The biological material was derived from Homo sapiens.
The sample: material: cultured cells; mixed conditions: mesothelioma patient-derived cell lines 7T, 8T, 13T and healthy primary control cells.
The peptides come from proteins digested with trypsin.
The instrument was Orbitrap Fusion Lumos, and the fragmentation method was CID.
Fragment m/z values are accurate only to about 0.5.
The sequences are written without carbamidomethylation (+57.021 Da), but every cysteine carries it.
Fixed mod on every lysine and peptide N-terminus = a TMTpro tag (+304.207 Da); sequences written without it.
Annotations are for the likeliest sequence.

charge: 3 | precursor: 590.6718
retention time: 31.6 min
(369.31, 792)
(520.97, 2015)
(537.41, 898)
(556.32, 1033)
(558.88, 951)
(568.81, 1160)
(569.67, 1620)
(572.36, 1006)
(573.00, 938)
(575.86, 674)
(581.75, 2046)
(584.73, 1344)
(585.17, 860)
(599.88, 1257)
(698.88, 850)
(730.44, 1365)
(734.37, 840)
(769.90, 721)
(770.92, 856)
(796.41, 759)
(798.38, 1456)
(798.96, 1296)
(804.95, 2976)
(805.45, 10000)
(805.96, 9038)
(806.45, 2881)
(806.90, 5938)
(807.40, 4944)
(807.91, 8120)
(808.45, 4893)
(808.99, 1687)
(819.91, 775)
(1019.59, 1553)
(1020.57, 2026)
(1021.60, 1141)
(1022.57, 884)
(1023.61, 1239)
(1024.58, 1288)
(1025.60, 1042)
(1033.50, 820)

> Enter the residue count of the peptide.
11 amino acid residues.

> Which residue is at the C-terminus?
Arginine, i.e. R.

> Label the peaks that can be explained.
| m/z | ion |
|---|---|
| 369.31 | b1++ |
| 520.97 | b4++ |
| 556.32 | b5++ |
| 572.36 | y5 |
| 584.73 | precursor-H2O+++ |
| 599.88 | b6++ |
| 698.88 | b8++ |
| 730.44 | y7 |
| 734.37 | b9++ |
| 796.41 | a2 |
| 798.38 | b10++ |
| 1023.61 | b4-NH3 |
| 1033.50 | y10 |

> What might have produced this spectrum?
- KSSEASPTAQR (0.99)

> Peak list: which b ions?
b1, b4, b5, b6, b8, b9 and b10.

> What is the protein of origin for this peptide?
BRCA1-associated protein (BRAP, Q7Z569), residues 92 to 102.

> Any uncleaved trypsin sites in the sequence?
n = 1; after K1.